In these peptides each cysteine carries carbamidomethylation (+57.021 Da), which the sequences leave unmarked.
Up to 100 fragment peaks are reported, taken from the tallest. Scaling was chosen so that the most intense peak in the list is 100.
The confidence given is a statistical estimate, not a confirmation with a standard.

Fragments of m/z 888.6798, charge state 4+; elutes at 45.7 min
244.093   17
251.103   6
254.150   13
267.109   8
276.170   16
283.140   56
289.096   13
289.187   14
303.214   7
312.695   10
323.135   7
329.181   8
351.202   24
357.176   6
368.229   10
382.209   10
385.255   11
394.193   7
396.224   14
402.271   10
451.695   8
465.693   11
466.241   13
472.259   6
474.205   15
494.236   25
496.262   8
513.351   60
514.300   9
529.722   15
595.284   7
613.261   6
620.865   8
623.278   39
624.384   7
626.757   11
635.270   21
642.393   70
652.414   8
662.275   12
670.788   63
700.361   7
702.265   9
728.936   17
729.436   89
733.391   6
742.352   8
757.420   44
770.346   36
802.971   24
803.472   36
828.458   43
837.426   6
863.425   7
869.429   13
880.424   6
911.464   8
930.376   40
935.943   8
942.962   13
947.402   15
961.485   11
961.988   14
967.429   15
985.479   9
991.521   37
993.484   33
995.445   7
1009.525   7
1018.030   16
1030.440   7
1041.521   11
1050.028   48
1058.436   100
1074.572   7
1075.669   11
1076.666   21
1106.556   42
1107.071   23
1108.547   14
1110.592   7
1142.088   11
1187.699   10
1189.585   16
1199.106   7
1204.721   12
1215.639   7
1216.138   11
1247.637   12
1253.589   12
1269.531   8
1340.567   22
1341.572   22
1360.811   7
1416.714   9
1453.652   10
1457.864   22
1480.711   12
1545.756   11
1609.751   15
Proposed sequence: AGDIHEFCQPNAILTFKENLM[+15.9949]DYADEPLRK
Probability: 99%
Calculated mass: 3550.6861 Da
Precursor mass error: +1.1 ppm
Share of listed intensity explained: 68%
Bond coverage: 24 of 29
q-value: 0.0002
Protein: Biotin and thiamin synthesis associated (Cthe_0654, A3DD60)
Taxon: Acetivibrio thermocellus
Precursor neutral mass: 3550.690 Da
Identified fragments: b3 244.093, int HE 267.109, int FK 276.170, int PNA 283.140, int CQ 289.096, y2 303.214, y5-H2O++ 312.695, a4 329.181, b4 357.176, int PNAI 396.224, b8++ 465.693, a5 466.241, b5 494.236, y8++ 496.262, y4 513.351, b9++ 529.722, a6 595.284, b6 623.278, y5-H2O 624.384, b11-NH3++ 626.757, b11++ 635.270, y5 642.393, b12-NH3++ 662.275, b12++ 670.788, a7 742.352, y6 757.420, b7 770.346, y7 828.458, y14-CH4SO++ 837.426, y14++ 869.429, b8 930.376, y15++ 942.962, y16-CH4SO++ 961.485, y16-CH4SO++ isotope 961.988, y8 991.521, y16++ 993.484, y17-CH4SO++ 1018.030, a9 1030.440, y17-NH3++ 1041.521, y17++ 1050.028, b9 1058.436, y9 1106.556, y19++ 1142.088, y10-CH4SO 1189.585, y20++ 1199.106, y21-CH4SO++ 1215.639, y21-CH4SO++ isotope 1216.138, y21++ 1247.637, y10 1253.589, b11 1269.531, b12 1340.567, b12 isotope 1341.572, y12-CH4SO 1416.714, b13 1453.652, y12 1480.711, y13-CH4SO 1545.756, y13 1609.751
Another precursor seems to contribute: AVFPGVQGGPLVHIIAAK (2+, m/z 887.52): y3 289.187, y4 402.271, b5 472.259, y6 652.414, y11 1075.669

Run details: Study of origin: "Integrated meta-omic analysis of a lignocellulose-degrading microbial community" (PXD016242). Enzyme used for proteolysis: trypsin. Spectra were recorded on Q Exactive using HCD fragmentation.